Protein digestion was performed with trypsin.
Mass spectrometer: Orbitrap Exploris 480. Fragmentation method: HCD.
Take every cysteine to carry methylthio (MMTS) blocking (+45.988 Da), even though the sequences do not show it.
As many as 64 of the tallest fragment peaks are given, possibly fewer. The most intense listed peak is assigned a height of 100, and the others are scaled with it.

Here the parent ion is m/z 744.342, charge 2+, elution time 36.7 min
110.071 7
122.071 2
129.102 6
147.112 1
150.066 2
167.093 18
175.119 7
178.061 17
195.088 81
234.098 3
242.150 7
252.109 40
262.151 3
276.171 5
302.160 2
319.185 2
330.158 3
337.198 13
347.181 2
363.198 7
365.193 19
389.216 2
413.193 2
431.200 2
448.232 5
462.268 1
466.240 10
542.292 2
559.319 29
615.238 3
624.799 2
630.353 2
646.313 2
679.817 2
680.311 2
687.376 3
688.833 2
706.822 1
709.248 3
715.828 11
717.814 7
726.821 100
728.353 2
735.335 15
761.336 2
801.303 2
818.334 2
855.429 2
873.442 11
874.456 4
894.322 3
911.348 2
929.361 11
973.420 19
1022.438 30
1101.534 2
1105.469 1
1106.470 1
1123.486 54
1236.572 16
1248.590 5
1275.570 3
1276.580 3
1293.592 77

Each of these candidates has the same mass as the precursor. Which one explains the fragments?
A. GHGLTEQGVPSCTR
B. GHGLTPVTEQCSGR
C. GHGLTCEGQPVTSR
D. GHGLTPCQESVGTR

GHGLTCEGQPVTSR, candidate C. How many b and y ions match? 11 for A, 10 for B, 19 for C and 11 for D.

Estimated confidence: 99%
Labelled peaks:
110.071: immonium H
167.093: a2
175.119: y1
195.088: b2
234.098: b3-18
252.109: b3
262.151: y2
337.198: a4
347.181: b4-18
363.198: y3
365.193: b4
448.232: b5-18
462.268: y4
466.240: b5
542.292: y5-17
559.319: y5
615.238: b6
687.376: y6
706.822: y13-18^2
715.828: y13^2
735.335: parent-18^2
801.303: b8
855.429: y8-18
873.442: y8
911.348: b9-18
929.361: b9
1022.438: y9
1105.469: y10-18
1106.470: y10-18 M+1
1123.486: y10
1236.572: y11
1275.570: y12-18
1276.580: y12-18 M+1
1293.592: y12